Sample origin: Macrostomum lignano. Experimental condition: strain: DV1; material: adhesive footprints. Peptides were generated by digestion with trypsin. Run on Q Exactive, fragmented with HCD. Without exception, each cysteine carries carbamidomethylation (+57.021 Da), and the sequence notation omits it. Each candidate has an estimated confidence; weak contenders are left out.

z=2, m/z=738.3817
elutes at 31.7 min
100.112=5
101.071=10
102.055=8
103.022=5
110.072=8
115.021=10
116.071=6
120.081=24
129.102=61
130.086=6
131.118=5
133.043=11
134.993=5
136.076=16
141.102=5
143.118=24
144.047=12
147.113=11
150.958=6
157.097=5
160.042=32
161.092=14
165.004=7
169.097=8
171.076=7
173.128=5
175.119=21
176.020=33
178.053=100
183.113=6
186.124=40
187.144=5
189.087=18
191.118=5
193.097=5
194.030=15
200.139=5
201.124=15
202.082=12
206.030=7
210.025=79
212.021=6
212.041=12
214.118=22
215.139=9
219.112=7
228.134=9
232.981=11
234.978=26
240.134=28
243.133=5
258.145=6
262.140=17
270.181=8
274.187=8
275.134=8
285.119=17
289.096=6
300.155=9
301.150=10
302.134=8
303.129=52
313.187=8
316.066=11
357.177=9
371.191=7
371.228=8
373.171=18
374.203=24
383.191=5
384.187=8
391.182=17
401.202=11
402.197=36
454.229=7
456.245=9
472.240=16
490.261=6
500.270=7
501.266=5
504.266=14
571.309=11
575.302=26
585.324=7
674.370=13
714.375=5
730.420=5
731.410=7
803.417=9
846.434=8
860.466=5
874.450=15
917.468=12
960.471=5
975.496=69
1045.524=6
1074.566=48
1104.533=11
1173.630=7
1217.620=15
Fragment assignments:
E immonium: 102.055
y(1)-H2O: 129.102
y(1)-NH3: 130.086
y(1): 147.113
a(2): 161.092
b(2)-H2O: 171.076
b(2): 189.087
y(2): 262.140
a(3): 275.134
b(3)-H2O: 285.119
internal-AEV: 300.155
internal-SNV: 301.150
internal-TAE: 302.134
b(3): 303.129
internal-NVV: 313.187
internal-AEVA: 371.191
internal-VVTA: 371.228
y(3)-H2O: 373.171
a(4): 374.203
b(4)-H2O: 384.187
y(3): 391.182
internal-VTAE: 401.202
b(4): 402.197
b(5): 501.266
y(4): 504.266
y(5): 575.302
y(6): 674.370
y(7): 803.417
y(8): 874.450
y(9): 975.496
y(10): 1074.566
y(11): 1173.630
Ranked matches:
1. TSNVVTAEVAIEDK | confident
Calculated mass: 1474.7515 Da
Explained intensity: 40%
Backbone bonds with an ion: 12 of 13
Protein match: Uncharacterized protein (BOX15_Mlig009193g1, A0A267G065)
Organism: Macrostomum lignano
Observed mass: 1474.749 Da